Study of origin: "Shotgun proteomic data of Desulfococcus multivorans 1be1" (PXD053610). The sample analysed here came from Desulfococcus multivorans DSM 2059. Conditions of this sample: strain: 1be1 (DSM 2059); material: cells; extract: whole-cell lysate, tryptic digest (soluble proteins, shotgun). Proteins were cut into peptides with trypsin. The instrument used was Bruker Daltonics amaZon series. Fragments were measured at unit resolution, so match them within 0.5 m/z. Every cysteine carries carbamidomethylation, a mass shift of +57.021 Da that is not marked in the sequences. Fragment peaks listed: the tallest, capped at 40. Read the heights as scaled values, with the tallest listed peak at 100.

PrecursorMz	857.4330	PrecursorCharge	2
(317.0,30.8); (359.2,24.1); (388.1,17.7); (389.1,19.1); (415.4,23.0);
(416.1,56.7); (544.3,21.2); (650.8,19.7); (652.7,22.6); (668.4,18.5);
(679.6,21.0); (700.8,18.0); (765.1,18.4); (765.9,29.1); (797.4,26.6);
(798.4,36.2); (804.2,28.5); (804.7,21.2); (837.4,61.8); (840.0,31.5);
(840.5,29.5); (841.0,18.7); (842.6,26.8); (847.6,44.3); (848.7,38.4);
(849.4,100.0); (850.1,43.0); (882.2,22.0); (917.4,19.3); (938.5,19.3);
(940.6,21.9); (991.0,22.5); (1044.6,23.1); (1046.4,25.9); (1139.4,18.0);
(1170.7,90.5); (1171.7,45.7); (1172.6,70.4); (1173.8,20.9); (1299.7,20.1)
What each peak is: y6 at 668.4; y7 +E at 797.4; y10 +PFE at 1170.7; y13++ +MVK at 765.1; b3 +GQM at 317.0; b4 +V at 416.1; b5 +K at 544.3; b8 +PFE at 917.4; b9 +E at 1046.4; a4 at 388.1; y10 iso1 at 1171.7
Best match: GQMVKPFEETAFAMK
Match confidence: strong, 90%
Could also be: none close
PTMs: none; Precursor mass error: +14.5 ppm; Share of listed intensity explained: 29%; Cleavages seen: 6 of 14; Observed mass: 1712.851 Da; Stretches of unproven order: G1-Q2, P6-E8, T10-K15